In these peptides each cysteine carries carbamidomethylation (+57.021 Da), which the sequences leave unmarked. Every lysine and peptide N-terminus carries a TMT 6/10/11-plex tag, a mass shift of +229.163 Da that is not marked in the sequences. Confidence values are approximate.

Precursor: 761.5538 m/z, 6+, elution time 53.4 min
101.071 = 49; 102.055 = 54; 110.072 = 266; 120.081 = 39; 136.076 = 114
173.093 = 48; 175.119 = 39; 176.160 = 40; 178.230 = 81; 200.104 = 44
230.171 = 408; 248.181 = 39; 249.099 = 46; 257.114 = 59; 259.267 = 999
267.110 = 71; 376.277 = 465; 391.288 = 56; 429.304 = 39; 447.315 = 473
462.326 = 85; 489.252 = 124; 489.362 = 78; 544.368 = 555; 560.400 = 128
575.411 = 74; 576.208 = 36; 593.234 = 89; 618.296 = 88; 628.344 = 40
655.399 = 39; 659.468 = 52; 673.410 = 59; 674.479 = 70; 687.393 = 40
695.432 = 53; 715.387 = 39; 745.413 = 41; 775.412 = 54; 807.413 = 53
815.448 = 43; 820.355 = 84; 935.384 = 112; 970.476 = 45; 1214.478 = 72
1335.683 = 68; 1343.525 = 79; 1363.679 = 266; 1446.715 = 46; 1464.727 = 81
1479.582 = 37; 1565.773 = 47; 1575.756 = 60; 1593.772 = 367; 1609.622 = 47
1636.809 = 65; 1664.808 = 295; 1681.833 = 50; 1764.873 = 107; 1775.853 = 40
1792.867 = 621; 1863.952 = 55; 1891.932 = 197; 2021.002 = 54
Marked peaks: 376.28 y(1) | 447.32 y(2) | 544.37 y(3) | 673.41 y(4) | 489.25 b(3) | 618.30 b(4) | 820.36 b(6) | 935.38 b(7) | 1363.68 b(9) | 1464.73 b(10) | 1593.77 b(11) | 1664.81 b(12) | 1792.87 b(13) | 1891.93 b(14) | 429.30 y(2)-18 | 655.40 y(4)-18 | 1446.72 b(10)-18 | 1575.76 b(11)-18 | 1775.85 b(13)-17 | 1335.68 a(9) | 1565.77 a(11) | 1636.81 a(12) | 1764.87 a(13) | 1863.95 a(14) | 173.09 int TA | 200.10 int AQ | 687.39 int AKEE | 101.07 Q immonium | 102.06 E immonium | 230.17 whole tag
Proposed peptide: GSDESDDAKTEAQVQSTAEAGQDVAKEEQAQEPAK, 90%
PTMs: only the fixed ones; Molecular formula: C178[13C]16H315N47[15N]4O74; Precursor error: -1.8 ppm; From protein: Dihydrolipoyllysine-residue acetyltransferase component of pyruvate dehydrogenase complex (pdhC, P21883); Organism: Bacillus subtilis; Order taken from the database: G1-D3, S5-D6, A8-K9, Q15-Q31

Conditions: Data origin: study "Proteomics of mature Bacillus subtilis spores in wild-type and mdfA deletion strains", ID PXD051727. Organism: Bacillus subtilis PY79. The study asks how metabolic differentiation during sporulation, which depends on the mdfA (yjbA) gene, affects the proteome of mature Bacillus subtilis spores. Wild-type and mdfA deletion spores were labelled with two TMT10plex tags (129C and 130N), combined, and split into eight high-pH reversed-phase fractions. Recorded for this sample: strain: PY79; material: mature spores; extract: high pH reversed-phase peptide fraction; fraction: 1. Proteins were proteolysed with trypsin. The experiment used Orbitrap Fusion as its mass spectrometer.